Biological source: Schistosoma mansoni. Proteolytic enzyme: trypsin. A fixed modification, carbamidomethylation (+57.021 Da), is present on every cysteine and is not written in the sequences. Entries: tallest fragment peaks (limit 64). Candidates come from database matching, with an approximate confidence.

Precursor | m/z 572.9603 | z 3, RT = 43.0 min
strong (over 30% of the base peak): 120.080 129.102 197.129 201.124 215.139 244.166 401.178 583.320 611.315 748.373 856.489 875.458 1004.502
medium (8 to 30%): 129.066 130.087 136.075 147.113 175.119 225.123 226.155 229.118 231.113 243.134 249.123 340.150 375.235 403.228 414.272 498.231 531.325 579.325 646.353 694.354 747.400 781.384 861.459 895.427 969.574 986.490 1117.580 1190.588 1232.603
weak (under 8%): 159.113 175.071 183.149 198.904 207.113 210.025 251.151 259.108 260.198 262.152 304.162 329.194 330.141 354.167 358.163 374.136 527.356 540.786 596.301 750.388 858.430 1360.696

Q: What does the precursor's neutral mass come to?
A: 1715.859 Da, obtained as 3 × (m/z − 1.00728).

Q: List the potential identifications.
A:
* EIEIDIEQTDKVER, 99%

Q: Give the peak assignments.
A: 215.139 (a2), 1004.502 (y8), 875.458 (y7), 747.400 (y6), 1232.603 (y10), 225.123 (b2-H2O), 175.119 (y1), 531.325 (y4), 243.134 (b2), 986.490 (y8-H2O), 340.150 (int(EID-H2O)), 646.353 (y5), 1117.580 (y9), 403.228 (y3), 358.163 (int(EID)), 304.162 (y2), 354.167 (b3-H2O), 858.430 (y7-NH3)
Probable second peptide in the scan: REDPIHLSNQIGLPK, 3+, precursor 572.99. Ions: 147.113 (y1), 244.166 (y2), 401.178 (b3), 414.272 (y4), 498.231 (b4), 527.356 (y5), 611.315 (b5), 748.373 (b6), 856.489 (y8), 861.459 (b7), 969.574 (y9), 1190.588 (b10), 1360.696 (b12)